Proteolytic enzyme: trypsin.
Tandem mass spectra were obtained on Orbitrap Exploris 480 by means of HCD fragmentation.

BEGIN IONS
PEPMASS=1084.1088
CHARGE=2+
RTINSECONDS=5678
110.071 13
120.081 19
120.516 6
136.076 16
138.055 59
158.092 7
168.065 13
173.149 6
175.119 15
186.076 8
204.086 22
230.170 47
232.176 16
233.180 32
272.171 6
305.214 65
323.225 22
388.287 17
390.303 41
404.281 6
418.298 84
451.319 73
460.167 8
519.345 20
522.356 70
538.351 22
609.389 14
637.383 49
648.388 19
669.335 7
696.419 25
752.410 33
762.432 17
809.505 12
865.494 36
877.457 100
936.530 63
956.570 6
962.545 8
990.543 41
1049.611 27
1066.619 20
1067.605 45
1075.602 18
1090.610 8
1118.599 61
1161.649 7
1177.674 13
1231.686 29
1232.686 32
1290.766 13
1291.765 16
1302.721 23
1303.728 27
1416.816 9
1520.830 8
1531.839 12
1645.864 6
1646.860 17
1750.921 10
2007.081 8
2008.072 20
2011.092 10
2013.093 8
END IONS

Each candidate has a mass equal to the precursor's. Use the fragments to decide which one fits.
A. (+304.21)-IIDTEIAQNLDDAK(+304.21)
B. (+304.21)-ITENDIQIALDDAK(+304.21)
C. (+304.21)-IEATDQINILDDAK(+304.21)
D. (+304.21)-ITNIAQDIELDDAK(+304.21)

(+304.21)-ITENDIQIALDDAK(+304.21), option B. In terms of matched b and y ions, the counts are 8 for A, 19 for B, 9 for C and 9 for D.

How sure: near certain, 99%
Fragment assignments: y1 (451.32) | y2 (522.36) | y3 (637.38) | y4 (752.41) | y5 (865.49) | y6 (936.53) | y7 (1049.61) | y8 (1177.67) | y9 (1290.77) | b1 (418.30) | b2 (519.35) | b3 (648.39) | b4 (762.43) | b5 (877.46) | b6 (990.54) | b7 (1118.60) | b8 (1231.69) | b9 (1302.72) | b12 (1645.86) | a1 (390.30) | a6 (962.55) | a7 (1090.61) | p-NH3++ (1075.60) | int TEND (460.17) | tag ion (305.21) | b8 M+1 (1232.69) | y9 M+1 (1291.77) | b9 M+1 (1303.73)